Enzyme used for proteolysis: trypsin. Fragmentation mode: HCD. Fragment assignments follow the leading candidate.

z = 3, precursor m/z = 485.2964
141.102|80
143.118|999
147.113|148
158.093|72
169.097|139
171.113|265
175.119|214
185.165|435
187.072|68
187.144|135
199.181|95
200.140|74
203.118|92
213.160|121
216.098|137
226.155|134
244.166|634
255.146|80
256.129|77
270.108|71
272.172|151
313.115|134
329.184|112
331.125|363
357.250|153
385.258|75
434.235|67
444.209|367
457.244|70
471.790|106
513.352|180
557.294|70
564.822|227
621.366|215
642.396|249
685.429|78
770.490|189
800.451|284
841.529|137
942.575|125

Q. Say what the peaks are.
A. 175.119 y1 +R | 272.172 y2 +P | 385.258 y3 +L | 513.352 y4 +K | 642.396 y5 +E | 770.490 y6 +K | 841.529 y7 +A | 942.575 y8 +T | 471.790 y8++ | 564.822 y10++ +GE | 621.366 y11++ +L | 213.160 b2 +VL | 158.093 y1-NH3 | 255.146 y2-NH3 | 185.165 a2 | 329.184 int. AKE

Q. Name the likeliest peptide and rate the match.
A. VLLGETAKEKLPR
Estimated probability: 99%

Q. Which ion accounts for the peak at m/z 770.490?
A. For m/z 770.490, the assignment is y6: the last 6 residues (KEKLPR), charge 1+.

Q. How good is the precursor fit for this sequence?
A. Against the calculated m/z of 485.2961, the error is +0.7 ppm.

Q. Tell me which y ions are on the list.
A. y1, y2, y3, y4, y5, y6, y7, y8, y10 and y11.